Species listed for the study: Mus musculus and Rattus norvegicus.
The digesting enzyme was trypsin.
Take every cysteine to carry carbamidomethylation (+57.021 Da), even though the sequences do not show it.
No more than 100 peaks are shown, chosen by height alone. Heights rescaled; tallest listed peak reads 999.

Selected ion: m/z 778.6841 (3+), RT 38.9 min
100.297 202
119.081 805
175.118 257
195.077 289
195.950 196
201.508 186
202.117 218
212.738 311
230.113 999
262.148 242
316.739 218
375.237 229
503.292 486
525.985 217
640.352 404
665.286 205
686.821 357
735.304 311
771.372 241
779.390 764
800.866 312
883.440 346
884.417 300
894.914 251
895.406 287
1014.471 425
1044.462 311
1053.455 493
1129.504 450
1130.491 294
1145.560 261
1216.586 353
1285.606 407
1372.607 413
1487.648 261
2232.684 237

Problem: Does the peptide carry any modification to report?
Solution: No reportable modification.

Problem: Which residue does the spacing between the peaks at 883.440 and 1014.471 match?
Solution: The residue matching the gap of 131.031 is methionine (M), residue mass 131.040.

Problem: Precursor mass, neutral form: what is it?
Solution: Neutral mass = 3 × (m/z − 1.00728) = 2333.030 Da.

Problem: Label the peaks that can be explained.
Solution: 175.12 -> y1+ +R | 262.15 -> y2+ +S | 375.24 -> y3+ +L | 503.29 -> y4+ +Q | 640.35 -> y5+ +H | 883.44 -> y7+ +NE | 1014.47 -> y8+ +M | 1129.50 -> y9+ +D | 1285.61 -> y11+ +GV | 1372.61 -> y12+ +S | 686.82 -> y12++ | 1487.65 -> y13+ +D | 800.87 -> y14++ +L | 894.91 -> y16++ +TS | 230.11 -> b2+ +TQ | 1044.46 -> y19-NH3++ | 202.12 -> a2+

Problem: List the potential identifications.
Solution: TQSNDTSLDSGVDMNEHQLSR
How sure: 99%